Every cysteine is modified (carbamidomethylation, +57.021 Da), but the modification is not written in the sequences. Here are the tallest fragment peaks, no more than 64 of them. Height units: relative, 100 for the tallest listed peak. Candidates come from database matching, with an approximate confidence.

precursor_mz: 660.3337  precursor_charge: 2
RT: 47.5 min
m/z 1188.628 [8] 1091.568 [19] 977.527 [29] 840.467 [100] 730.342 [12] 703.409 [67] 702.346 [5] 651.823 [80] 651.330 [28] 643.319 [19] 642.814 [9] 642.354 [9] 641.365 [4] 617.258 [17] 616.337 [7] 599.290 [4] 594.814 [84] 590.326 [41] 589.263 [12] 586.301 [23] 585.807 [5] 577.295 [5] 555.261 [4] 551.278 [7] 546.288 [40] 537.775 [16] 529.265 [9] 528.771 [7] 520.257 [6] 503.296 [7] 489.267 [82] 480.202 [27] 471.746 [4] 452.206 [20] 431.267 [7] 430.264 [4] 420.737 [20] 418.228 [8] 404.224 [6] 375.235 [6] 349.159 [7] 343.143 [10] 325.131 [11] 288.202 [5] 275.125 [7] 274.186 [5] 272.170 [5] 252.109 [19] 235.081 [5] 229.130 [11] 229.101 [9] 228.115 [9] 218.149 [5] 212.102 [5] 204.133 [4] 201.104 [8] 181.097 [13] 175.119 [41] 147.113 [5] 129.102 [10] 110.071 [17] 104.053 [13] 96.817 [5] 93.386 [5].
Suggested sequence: MPNHHLSQTVR, confident, 99%
PTMs: none
Theoretical neutral mass: 1318.6564 Da
Precursor mass error: -2.7 ppm
Observed mass: 1318.653 Da
Peaks accounted for:
m/z 1188.628 [8] [y10] 1091.568 [19] [y9] 977.527 [29] [y8] 840.467 [100] [y7] 730.342 [12] [b6] 703.409 [67] [y6] 702.346 [5] [a6] 651.823 [80] [p-NH3^2] 651.330 [28] [p-H2O^2] 643.319 [19] [n/a] 642.814 [9] [n/a] 642.354 [9] [n/a] 641.365 [4] [n/a] 617.258 [17] [b5] 616.337 [7] [n/a] 599.290 [4] [n/a] 594.814 [84] [y10^2] 590.326 [41] [y5] 589.263 [12] [a5] 586.301 [23] [y10-NH3^2] 585.807 [5] [y10-H2O^2] 577.295 [5] [n/a] 555.261 [4] [n/a] 551.278 [7] [n/a] 546.288 [40] [y9^2] 537.775 [16] [y9-NH3^2] 529.265 [9] [n/a] 528.771 [7] [n/a] 520.257 [6] [n/a] 503.296 [7] [y4] 489.267 [82] [y8^2] 480.202 [27] [b4] 471.746 [4] [n/a] 452.206 [20] [a4] 431.267 [7] [n/a] 430.264 [4] [n/a] 420.737 [20] [y7^2] 418.228 [8] [n/a] 404.224 [6] [n/a] 375.235 [6] [y3] 349.159 [7] [int. PNH] 343.143 [10] [b3] 325.131 [11] [b3-H2O] 288.202 [5] [n/a] 275.125 [7] [int. HH] 274.186 [5] [y2] 272.170 [5] [n/a] 252.109 [19] [int. NH] 235.081 [5] [n/a] 229.130 [11] [n/a] 229.101 [9] [b2] 228.115 [9] [n/a] 218.149 [5] [n/a] 212.102 [5] [int. PN] 204.133 [4] [n/a] 201.104 [8] [a2] 181.097 [13] [n/a] 175.119 [41] [y1] 147.113 [5] [n/a] 129.102 [10] [n/a] 110.071 [17] [imm H] 104.053 [13] [imm M] 96.817 [5] [n/a] 93.386 [5] [n/a].

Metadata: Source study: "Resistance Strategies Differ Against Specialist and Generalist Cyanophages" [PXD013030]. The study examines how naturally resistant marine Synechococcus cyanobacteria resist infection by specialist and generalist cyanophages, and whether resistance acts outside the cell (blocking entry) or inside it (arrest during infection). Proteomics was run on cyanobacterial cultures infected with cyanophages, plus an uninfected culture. Sample conditions: organism: Synechococcus; treatment: uninfected. Digestion: trypsin. Instrument used: Q Exactive. Fragmentation used: HCD.